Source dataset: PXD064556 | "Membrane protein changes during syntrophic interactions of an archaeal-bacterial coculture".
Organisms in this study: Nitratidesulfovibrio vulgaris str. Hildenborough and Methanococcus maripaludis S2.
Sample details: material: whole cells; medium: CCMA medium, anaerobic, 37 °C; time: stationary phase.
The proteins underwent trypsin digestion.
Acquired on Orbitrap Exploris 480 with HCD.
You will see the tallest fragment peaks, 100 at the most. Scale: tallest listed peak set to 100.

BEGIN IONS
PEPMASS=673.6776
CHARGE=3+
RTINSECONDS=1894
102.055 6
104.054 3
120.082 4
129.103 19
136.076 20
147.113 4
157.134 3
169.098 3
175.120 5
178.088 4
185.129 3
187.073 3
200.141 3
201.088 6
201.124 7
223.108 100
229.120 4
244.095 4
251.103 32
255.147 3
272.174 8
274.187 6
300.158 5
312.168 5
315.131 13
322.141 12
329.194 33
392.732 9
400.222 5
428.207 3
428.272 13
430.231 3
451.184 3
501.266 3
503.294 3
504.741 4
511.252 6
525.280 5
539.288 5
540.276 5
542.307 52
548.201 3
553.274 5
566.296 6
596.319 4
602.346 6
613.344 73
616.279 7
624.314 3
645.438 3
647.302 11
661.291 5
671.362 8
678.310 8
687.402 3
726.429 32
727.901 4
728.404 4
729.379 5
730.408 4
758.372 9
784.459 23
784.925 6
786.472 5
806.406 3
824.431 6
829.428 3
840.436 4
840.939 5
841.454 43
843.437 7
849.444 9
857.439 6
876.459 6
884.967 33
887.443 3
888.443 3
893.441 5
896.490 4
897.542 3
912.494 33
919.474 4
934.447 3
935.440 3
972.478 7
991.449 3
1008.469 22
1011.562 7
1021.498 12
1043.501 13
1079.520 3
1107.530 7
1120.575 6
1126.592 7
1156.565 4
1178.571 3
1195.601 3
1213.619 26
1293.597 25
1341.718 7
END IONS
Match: SYAENLKSDVADLANVGPR
Est. probability: 0.99
Chemical formula: C86H139N25O31 | Theoretical neutral mass: 2018.0069 Da | Cleavages seen: 16 of 18 | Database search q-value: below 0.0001 | Protein's organism: Nitratidesulfovibrio vulgaris
Assigned peaks:
102.055  immonium E
136.076  immonium Y
157.134  internal LA-28
175.120  y1
185.129  internal LA
187.073  internal AD
201.088  internal AE
201.124  internal DL-28
223.108  a2
229.120  internal DL
244.095  internal EN
251.103  b2
255.147  y2-17
272.174  y2
300.158  internal ADL
312.168  y3-17
315.131  internal AEN
322.141  b3
329.194  y3
430.231  internal KSDV
451.184  b4
504.741  b9^2+
525.280  y5-17
542.307  y5
548.201  b5-17
596.319  y6-17
613.344  y6
647.302  b12^2+
661.291  b6-17
671.362  y13^2+
678.310  b6
726.429  y7
727.901  y14^2+
728.404  y14^2+ M+1
784.925  y15^2+
806.406  b7
824.431  y8-17
840.436  y16-18^2+
840.939  y16-17^2+
841.454  y8
849.444  y16^2+
876.459  y17-17^2+
884.967  y17^2+
893.441  b8
912.494  y9
991.449  b9-17
1008.469  b9
1011.562  y10
1107.530  b10
1126.592  y11
1178.571  b11
1195.601  y12-18
1213.619  y12
1293.597  b12
1341.718  y13
Probably mixed in: VLDHTPGTAEVLPAIADAVK, 3+, precursor 673.04. Ions: y1 147.113, b5 566.296, y7 687.402, y8 784.459, y9 897.542, b10 1021.498